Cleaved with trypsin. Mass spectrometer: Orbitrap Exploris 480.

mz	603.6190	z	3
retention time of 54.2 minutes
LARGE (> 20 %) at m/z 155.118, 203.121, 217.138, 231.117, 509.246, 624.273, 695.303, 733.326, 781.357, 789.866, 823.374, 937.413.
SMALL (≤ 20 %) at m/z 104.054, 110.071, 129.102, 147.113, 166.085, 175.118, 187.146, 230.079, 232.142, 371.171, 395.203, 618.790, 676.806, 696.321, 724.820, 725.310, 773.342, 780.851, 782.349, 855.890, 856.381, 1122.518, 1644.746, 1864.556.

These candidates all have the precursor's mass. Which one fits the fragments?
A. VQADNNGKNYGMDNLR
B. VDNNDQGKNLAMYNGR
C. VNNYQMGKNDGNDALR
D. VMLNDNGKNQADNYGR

Answer: D, VMLNDNGKNQADNYGR.

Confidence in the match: confident, 99%
Interpreted peaks:
  104.05 imm M
  175.12 y1
  203.12 a2
  230.08 internal-ND
  231.12 b2
  232.14 y2
  395.20 y3
  509.25 y4
  618.79 y11^2+
  624.27 y5
  695.30 y6
  724.82 y13-17^2+
  733.33 y13^2+
  780.85 b14-17^2+
  781.36 y14-17^2+
  789.87 y14^2+
  823.37 y7
  937.41 y8
  1122.52 y10